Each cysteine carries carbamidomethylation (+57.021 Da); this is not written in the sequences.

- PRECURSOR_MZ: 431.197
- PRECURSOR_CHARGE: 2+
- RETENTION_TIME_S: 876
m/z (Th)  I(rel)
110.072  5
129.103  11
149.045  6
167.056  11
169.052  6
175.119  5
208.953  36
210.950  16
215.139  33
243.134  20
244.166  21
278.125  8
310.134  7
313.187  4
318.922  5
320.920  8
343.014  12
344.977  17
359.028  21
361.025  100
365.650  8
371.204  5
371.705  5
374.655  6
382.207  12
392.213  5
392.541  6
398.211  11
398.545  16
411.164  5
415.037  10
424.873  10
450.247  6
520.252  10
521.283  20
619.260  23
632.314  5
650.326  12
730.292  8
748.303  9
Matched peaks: 244.166 -> y2 +PK, 411.164 -> y3 +S[Phospho], 619.260 -> y5 +AH, 310.134 -> y5^2+, 748.303 -> y6 +E, 374.655 -> y6^2+, 243.134 -> b2 +LE, 129.103 -> y1-H2O, 313.187 -> y3-H3PO4, 450.247 -> y4-H3PO4, 521.283 -> y5-H3PO4, 650.326 -> y6-H3PO4, 730.292 -> y6-H2O, 365.650 -> y6-H2O^2+, 520.252 -> b5-H3PO4, 215.139 -> a2, 382.207 -> prec-H3PO4^2+, 110.072 -> H immonium
Best candidate: LEAHS[Phospho]PK, probability 0.99
PTMs: phosphorylation on S5 | Calculated mass: 860.3793 Da | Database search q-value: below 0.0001 | Neutral mass: 860.379 Da

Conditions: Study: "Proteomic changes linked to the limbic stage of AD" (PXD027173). Sample origin: Homo sapiens. The digestion used trypsin. Note that the data were acquired on Q Exactive HF with HCD fragmentation.